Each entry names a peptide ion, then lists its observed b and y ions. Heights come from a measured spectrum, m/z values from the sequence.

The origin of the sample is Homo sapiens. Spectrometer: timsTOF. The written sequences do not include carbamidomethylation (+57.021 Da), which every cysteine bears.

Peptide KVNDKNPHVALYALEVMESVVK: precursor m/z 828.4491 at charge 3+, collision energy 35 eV
m/z:457.2405 i:35 label:b4
m/z:467.2487 i:40 label:b8²⁺
m/z:516.7829 i:72 label:b9²⁺
m/z:517.2836 i:95 label:y9²⁺
m/z:552.3015 i:72 label:b10²⁺
m/z:552.8021 i:49 label:y10²⁺
m/z:690.3751 i:55 label:b12²⁺
m/z:690.8758 i:100 label:y12²⁺
m/z:692.3647 i:33 label:y6
m/z:726.3943 i:38 label:y13²⁺
m/z:782.4357 i:32 label:b14²⁺
m/z:791.4332 i:70 label:y7
m/z:920.4758 i:57 label:y8
m/z:1033.5598 i:16 label:y9
m/z:1070.0488 i:42 label:b19²⁺
m/z:1104.5969 i:43 label:y10
m/z:1380.7443 i:51 label:y12

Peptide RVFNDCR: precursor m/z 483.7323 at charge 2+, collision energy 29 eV
m/z:335.1496 i:100 label:y2
m/z:403.2452 i:51 label:b3
m/z:517.2881 i:83 label:b4
m/z:632.3151 i:41 label:b5
m/z:711.2879 i:43 label:y5
m/z:792.3458 i:36 label:b6
m/z:810.3563 i:32 label:y6

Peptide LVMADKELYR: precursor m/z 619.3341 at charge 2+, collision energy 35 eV
m/z:338.1823 i:66 label:y2
m/z:344.2002 i:59 label:b3
m/z:451.2664 i:45 label:y3
m/z:580.3090 i:44 label:y4
m/z:708.4039 i:92 label:y5
m/z:787.4019 i:19 label:b7
m/z:823.4308 i:22 label:y6
m/z:894.4680 i:86 label:y7
m/z:1025.5084 i:100 label:y8
m/z:1124.5769 i:43 label:y9

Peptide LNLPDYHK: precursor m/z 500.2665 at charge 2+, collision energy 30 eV
m/z:284.1717 i:48 label:y2
m/z:438.2711 i:41 label:b4
m/z:447.2350 i:42 label:y3
m/z:562.2620 i:23 label:y4
m/z:659.3148 i:100 label:y5
m/z:772.3988 i:18 label:y6
m/z:886.4418 i:47 label:y7

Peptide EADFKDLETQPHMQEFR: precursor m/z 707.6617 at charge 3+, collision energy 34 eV
m/z:316.1139 i:43 label:b3
m/z:322.1874 i:31 label:y2
m/z:424.1976 i:32 label:y6²⁺
m/z:451.2299 i:36 label:y3
m/z:472.7240 i:47 label:y7²⁺
m/z:579.2885 i:49 label:y4
m/z:587.2771 i:100 label:y9²⁺
m/z:591.2773 i:73 label:b5
m/z:651.7984 i:18 label:y10²⁺
m/z:706.3043 i:41 label:b6
m/z:706.3281 i:32 label:b12²⁺
m/z:708.3405 i:74 label:y11²⁺
m/z:710.3290 i:40 label:y5
m/z:765.8539 i:50 label:y12²⁺
m/z:771.8483 i:50 label:b13²⁺
m/z:819.3883 i:41 label:b7
m/z:829.9014 i:81 label:y13²⁺
m/z:847.3879 i:49 label:y6
m/z:900.3989 i:45 label:b15²⁺
m/z:903.4356 i:66 label:y14²⁺
m/z:944.4407 i:41 label:y7
m/z:948.4309 i:51 label:b8
m/z:960.9491 i:35 label:y15²⁺
m/z:996.4677 i:25 label:y16²⁺
m/z:1049.4786 i:13 label:b9
m/z:1173.5470 i:31 label:y9
m/z:1177.5371 i:28 label:b10
m/z:1302.5896 i:34 label:y10

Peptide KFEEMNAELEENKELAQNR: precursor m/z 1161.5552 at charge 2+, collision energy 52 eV
m/z:289.1619 i:82 label:y2
m/z:488.2576 i:88 label:y4
m/z:665.2963 i:93 label:b5
m/z:850.3763 i:86 label:b7
m/z:972.5221 i:36 label:y8
m/z:1101.5647 i:100 label:y9
m/z:1343.6914 i:73 label:y11

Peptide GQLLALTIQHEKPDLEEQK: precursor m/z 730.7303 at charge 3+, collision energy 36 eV
m/z:186.0873 i:25 label:b2
m/z:299.1714 i:40 label:b3
m/z:404.2140 i:28 label:y3
m/z:412.2554 i:35 label:b4
m/z:483.2926 i:18 label:b5
m/z:533.2566 i:23 label:y4
m/z:596.3766 i:16 label:b6
m/z:626.8120 i:53 label:y10²⁺
m/z:646.3406 i:28 label:y5
m/z:747.3834 i:18 label:y12²⁺
m/z:761.3676 i:18 label:y6
m/z:797.9072 i:27 label:y13²⁺
m/z:854.4492 i:23 label:y14²⁺
m/z:858.4203 i:3 label:y7
m/z:889.9678 i:100 label:y15²⁺
m/z:946.5098 i:52 label:y16²⁺
m/z:986.5153 i:22 label:y8
m/z:1003.0519 i:25 label:y17²⁺
m/z:1115.5579 i:18 label:y9
m/z:1252.6168 i:25 label:y10

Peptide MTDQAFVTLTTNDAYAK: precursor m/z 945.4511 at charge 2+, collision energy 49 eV
m/z:547.2181 i:94 label:b5
m/z:681.3203 i:37 label:y6
m/z:894.4026 i:54 label:b8
m/z:996.4996 i:100 label:y9
m/z:1007.4866 i:66 label:b9
m/z:1097.5474 i:66 label:y10
m/z:1196.6157 i:41 label:y11

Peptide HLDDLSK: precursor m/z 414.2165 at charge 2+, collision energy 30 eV
m/z:251.1503 i:19 label:b2
m/z:347.2289 i:5 label:y3
m/z:366.1772 i:18 label:b3
m/z:462.2558 i:14 label:y4
m/z:481.2041 i:100 label:b4
m/z:577.2828 i:11 label:y5
m/z:594.2882 i:13 label:b5
m/z:681.3203 i:22 label:b6
m/z:690.3668 i:20 label:y6

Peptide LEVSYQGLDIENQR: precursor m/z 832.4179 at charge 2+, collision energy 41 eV
m/z:243.1339 i:40 label:b2
m/z:342.2024 i:29 label:b3
m/z:417.2205 i:10 label:y3
m/z:429.2344 i:50 label:b4
m/z:546.2631 i:100 label:y4
m/z:659.3471 i:65 label:y5
m/z:720.3563 i:26 label:b6
m/z:774.3741 i:26 label:y6
m/z:777.3777 i:15 label:b7
m/z:887.4581 i:20 label:y7
m/z:890.4618 i:11 label:b8
m/z:944.4796 i:73 label:y8
m/z:1072.5382 i:40 label:y9
m/z:1235.6014 i:29 label:y10
m/z:1322.6335 i:5 label:y11

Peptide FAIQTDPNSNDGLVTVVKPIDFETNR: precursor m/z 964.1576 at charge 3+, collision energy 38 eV
m/z:175.1190 i:40 label:y1
m/z:219.1128 i:37 label:b2
m/z:332.1969 i:100 label:b3
m/z:460.2554 i:36 label:b4
m/z:519.2521 i:39 label:y4
m/z:560.2933 i:36 label:y9²⁺
m/z:561.3031 i:43 label:b5
m/z:609.8275 i:61 label:y10²⁺
m/z:666.3206 i:46 label:y5
m/z:676.3301 i:33 label:b6
m/z:709.8856 i:15 label:y12²⁺
m/z:781.3475 i:60 label:y6
m/z:887.4258 i:12 label:b8
m/z:901.9860 i:50 label:y16²⁺
m/z:991.4843 i:20 label:y8
m/z:1059.5449 i:21 label:y19²⁺
m/z:1108.0713 i:46 label:y20²⁺
m/z:1119.5793 i:40 label:y9
m/z:1165.5848 i:57 label:y21²⁺
m/z:1216.1086 i:70 label:y22²⁺
m/z:1280.1379 i:40 label:y23²⁺
m/z:1336.6799 i:37 label:y24²⁺
m/z:1372.1985 i:40 label:y25²⁺
m/z:1418.7638 i:29 label:y12

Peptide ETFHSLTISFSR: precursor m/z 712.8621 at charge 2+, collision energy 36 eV
m/z:409.2194 i:60 label:y3
m/z:496.2514 i:21 label:y4
m/z:515.2249 i:72 label:b4
m/z:602.2569 i:34 label:b5
m/z:609.3355 i:45 label:y5
m/z:710.3832 i:100 label:y6
m/z:816.3887 i:49 label:b7
m/z:823.4672 i:52 label:y7
m/z:910.4993 i:64 label:y8
m/z:929.4727 i:17 label:b8
m/z:1047.5582 i:49 label:y9